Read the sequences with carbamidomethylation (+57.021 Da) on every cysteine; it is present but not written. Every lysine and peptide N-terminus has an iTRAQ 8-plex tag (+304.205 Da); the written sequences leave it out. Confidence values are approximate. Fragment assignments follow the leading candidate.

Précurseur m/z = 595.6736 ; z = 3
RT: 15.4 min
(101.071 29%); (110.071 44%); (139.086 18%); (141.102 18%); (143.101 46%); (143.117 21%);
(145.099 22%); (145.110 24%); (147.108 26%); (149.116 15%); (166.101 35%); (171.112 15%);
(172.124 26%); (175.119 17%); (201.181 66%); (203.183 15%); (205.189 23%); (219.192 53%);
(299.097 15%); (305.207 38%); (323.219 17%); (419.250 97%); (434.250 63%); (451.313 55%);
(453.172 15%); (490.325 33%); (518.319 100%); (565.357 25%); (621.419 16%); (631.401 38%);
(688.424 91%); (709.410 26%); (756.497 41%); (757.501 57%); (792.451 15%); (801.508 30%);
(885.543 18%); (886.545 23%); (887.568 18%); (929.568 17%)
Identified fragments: 451.313 y1 | 565.357 y2 | 709.410 y4 | 419.250 b1 | 518.319 b2 | 631.401 b3 | 688.424 b4 | 801.508 b5 | 929.568 b6 | 490.325 a2 | 101.071 immonium Q | 305.207 cleaved tag
Likeliest peptide: NVIGLQM(ox)GSNK
Estimated confidence: firm, 99%
Modified residues: oxidation on M7 | Elemental formula: C62[13C]14H133N21[15N]2O23S | Explained intensity: 43% | Cleavages seen: 9 of 10 | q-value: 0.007 | Specificity: one end was not made by the enzyme | Order not shown by the fragments: G8-S9

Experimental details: Protease: trypsin. Instrument used: Q Exactive.